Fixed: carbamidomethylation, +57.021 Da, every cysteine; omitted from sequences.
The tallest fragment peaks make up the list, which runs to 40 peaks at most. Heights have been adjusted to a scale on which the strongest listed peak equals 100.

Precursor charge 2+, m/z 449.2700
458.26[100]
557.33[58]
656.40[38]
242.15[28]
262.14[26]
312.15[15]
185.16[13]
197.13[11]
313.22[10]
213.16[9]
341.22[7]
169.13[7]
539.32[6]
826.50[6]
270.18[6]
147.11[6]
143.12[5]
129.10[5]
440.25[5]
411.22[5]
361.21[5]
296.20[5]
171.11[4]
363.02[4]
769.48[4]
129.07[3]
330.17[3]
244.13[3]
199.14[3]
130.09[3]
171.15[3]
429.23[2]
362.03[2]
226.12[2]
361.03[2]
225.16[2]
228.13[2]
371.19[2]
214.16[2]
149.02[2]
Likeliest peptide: AGLVVPVDK
Estimated confidence: 0.90
Other contenders: none found
Modified residues: none; Formula: C41H72N10O12; Precursor mass error: -8.5 ppm; Bond coverage: 8 of 8; Observed mass: 896.525 Da; Order taken from the database: none
Peaks accounted for: 458.26 y4 | 557.33 y5 | 656.40 y6 | 242.15 b3 | 262.14 y2 | 312.15 int(PVD) | 185.16 int(LV-CO) | 197.13 int(VP) | 313.22 a4 | 213.16 int(LV) | 341.22 b4 | 169.13 int(VP-CO) | 539.32 y5-H2O | 826.50 y8 | 270.18 int(GLV) | 147.11 y1 | 143.12 int(GL-CO) | 129.10 y1-H2O | 440.25 y4-H2O | 411.22 int(VPVD) | 361.21 y3 | 296.20 int(VVP) | 171.11 int(GL) | 769.48 y7 | 129.07 b2 | 244.13 y2-H2O | 199.14 int(VV) | 130.09 y1-NH3 | 171.15 int(VV-CO) | 214.16 a3

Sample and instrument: The sample analysed here came from Homo sapiens. The technique used to fragment the peptides was HCD.